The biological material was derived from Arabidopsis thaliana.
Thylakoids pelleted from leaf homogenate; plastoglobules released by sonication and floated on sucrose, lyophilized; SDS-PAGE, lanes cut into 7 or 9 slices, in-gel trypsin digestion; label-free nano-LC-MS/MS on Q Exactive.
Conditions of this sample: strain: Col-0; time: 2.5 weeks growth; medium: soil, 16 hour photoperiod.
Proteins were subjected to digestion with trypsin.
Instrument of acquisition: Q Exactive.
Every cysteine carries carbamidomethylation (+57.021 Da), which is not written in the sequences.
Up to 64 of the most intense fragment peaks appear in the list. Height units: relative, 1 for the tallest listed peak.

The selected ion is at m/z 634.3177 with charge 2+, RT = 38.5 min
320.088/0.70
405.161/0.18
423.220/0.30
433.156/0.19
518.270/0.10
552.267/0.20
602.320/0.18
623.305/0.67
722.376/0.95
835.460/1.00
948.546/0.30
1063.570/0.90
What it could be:
#1 GM(ox)DLLVAEFEK - 99%
Modified residues: oxidation on M2
Formula: C56H90N12O19S
Calculated monoisotopic mass: 1266.6166 Da
Bond coverage: 7 of 10
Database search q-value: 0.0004
Matched peaks:
mz,ion
320.088,b3+
423.220,y3+
552.267,y4+
602.320,precursor-CH4SO++
623.305,y5+
722.376,y6+
835.460,y7+
948.546,y8+
1063.570,y9+